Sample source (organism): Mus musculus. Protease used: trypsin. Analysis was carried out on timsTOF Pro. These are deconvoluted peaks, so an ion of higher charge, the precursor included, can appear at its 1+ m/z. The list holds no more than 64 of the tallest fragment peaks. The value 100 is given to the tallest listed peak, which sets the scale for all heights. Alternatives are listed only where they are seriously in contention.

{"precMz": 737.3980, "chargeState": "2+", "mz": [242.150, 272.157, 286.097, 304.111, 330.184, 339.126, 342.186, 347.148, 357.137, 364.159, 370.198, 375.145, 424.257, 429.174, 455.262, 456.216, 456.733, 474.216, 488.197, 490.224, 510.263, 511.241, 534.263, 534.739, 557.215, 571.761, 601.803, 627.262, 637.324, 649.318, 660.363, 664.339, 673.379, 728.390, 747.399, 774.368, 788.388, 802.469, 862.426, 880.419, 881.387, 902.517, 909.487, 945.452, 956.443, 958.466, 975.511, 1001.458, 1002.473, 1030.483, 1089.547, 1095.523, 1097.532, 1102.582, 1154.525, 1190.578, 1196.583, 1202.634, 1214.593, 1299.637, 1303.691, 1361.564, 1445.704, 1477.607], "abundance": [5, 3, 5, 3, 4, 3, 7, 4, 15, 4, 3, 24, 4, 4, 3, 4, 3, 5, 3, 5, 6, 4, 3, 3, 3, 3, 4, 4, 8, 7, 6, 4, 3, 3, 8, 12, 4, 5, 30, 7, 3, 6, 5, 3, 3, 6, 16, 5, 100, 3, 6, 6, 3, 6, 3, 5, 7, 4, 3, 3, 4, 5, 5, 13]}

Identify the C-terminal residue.
Arginine, R.

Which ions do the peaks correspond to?
660.363: y6; 747.399: y7 +S; 862.426: y8 +N(+0.98); 975.511: y9 +L; 1089.547: y10 +N; 1202.634: y11 +L; 1303.691: y12 +T; 272.157: b3 +AVT; 958.466: y9-NH3; 728.390: precursor-H2O++

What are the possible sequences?
AVTLNLN(+0.98)SGDTVIR [almost certain]

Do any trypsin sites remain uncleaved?
Count: 0.

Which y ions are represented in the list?
y6, y7, y8, y9, y10, y11 and y12.